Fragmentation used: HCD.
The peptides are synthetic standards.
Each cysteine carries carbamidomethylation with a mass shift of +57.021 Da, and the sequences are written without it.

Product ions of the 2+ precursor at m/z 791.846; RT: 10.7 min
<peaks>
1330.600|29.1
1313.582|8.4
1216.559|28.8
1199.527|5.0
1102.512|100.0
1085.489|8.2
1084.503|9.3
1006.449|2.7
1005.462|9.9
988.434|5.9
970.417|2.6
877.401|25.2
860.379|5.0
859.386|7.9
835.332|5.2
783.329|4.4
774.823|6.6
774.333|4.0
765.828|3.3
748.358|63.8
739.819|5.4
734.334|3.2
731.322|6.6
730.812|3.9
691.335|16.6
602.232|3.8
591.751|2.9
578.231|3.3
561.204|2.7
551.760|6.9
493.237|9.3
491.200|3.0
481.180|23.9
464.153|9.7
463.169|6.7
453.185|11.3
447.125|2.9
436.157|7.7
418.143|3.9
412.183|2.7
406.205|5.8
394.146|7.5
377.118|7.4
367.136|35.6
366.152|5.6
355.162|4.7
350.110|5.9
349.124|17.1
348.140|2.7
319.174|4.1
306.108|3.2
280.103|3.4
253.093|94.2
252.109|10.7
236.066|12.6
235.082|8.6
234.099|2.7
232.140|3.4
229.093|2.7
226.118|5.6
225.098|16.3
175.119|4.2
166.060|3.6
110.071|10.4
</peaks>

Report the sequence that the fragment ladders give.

With m/z 791.846 and charge 2+, the precursor has a neutral mass of 1581.677 Da.

With water plus a proton (19.018) as the starting point, the y ladder from the C-terminus reads:
y1 175.119: +156.101 = R
y2 232.140: +57.021 = G
y3 319.174: +87.034 = S
y4 406.205: +87.031 = S
y5 493.237: +87.032 = S
y7 691.335: +198.098 = perhaps P + T (order unknown)
y8 748.358: +57.023 = G
y9 877.401: +129.043 = E
y10 1005.462: +128.061 = Q
y11 1102.512: +97.050 = P
y12 1216.559: +114.047 = N
y13 1330.600: +114.041 = N
Final y -> MH+: 252.08 = perhaps D + H (order unknown)

With a proton (1.007) as the starting point, the b ladder from the N-terminus reads:
b2 253.093: +252.086 = perhaps D + H (order unknown)
b3 367.136: +114.043 = N
b4 481.180: +114.044 = N
b5 578.231: +97.051 = P
b7 835.332: +257.101 = perhaps A + W, or C(+57.02) + P, or E + Q (order unknown)

Putting the steps together: <gap 252.086>NNPQEG<gap 198.098>SSSGR. This is not a full sequence.

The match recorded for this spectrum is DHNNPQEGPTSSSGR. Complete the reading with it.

- DH: calculated 252.086, observed 252.086
- PT: calculated 198.100, observed 198.098
The whole peptide comes to 1581.677 Da, against 1581.677 measured.

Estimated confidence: 0.99
Fragment assignments: 110.071 is H immonium | 175.119 is y1 | 225.098 is a2 | 226.118 is int PQ | 229.093 is int NN | 232.140 is y2 | 235.082 is b2-H2O | 252.109 is int HN | 253.093 is b2 | 319.174 is y3 | 349.124 is b3-H2O | 350.110 is b3-NH3 | 355.162 is int PQE | 366.152 is int HNN | 367.136 is b3 | 406.205 is y4 | 412.183 is int PQEG | 453.185 is a4 | 463.169 is b4-H2O | 464.153 is b4-NH3 | 481.180 is b4 | 493.237 is y5 | 551.760 is y11^2+ | 561.204 is b5-NH3 | 578.231 is b5 | 691.335 is y7 | 734.334 is y14^2+ | 748.358 is y8 | 783.329 is parent-NH3^2+ | 835.332 is b7 | 859.386 is y9-H2O | 860.379 is y9-NH3 | 877.401 is y9 | 988.434 is y10-NH3 | 1005.462 is y10 | 1084.503 is y11-H2O | 1085.489 is y11-NH3 | 1102.512 is y11 | 1199.527 is y12-NH3 | 1216.559 is y12 | 1313.582 is y13-NH3 | 1330.600 is y13